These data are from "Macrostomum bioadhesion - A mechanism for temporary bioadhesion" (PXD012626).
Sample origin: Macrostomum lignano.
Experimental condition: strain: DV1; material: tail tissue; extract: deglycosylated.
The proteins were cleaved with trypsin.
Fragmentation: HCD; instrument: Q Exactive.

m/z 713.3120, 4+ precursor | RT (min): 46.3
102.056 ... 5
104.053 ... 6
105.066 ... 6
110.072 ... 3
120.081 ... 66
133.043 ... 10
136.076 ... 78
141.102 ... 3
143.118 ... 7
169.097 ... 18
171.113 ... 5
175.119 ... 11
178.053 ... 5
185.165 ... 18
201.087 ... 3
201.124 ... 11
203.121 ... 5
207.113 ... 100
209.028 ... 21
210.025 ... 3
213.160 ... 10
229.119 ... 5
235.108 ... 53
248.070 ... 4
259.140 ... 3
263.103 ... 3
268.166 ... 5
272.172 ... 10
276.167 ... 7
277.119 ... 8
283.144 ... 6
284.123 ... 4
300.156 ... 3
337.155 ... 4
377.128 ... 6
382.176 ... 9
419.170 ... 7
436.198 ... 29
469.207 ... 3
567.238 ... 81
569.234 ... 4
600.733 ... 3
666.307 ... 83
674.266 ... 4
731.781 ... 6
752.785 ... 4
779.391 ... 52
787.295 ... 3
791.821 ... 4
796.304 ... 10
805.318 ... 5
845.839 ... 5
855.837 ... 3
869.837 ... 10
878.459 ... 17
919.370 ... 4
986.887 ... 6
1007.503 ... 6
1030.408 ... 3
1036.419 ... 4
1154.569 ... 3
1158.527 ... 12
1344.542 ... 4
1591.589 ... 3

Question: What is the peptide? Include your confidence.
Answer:
- AYFSC[+57.0215]GGAEHEKEDDFEVLVMC[+57.0215]TR - 0.99

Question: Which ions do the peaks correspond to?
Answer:
mz,ion
175.12,y1
276.17,y2
436.20,y3
567.24,y4
284.12,y4^2
666.31,y5
779.39,y6
878.46,y7
1007.50,y8
1154.57,y9
235.11,b2
382.18,b3
469.21,b4
986.89,b17^2
1036.42,b18^2
259.14,y2-NH3
419.17,y3-NH3
796.30,b8-H2O
207.11,a2
185.17,int VL-CO
201.09,int AE
201.12,int EV-CO
213.16,int VL
229.12,int EV
248.07,int SC[+57.0215]
263.10,int DF
277.12,int FE
102.06,immonium E
104.05,immonium M
110.07,immonium H
120.08,immonium F
133.04,immonium C(cam)
136.08,immonium Y

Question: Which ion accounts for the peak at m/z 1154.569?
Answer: The ion observed at m/z 1154.569 is y9. It represents the last 9 residues (FEVLVMCTR), charge 1+.

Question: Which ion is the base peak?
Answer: The peak at m/z 207.113 comes from a2, that is, the first 2 residues (AY), charge 1+, minus CO.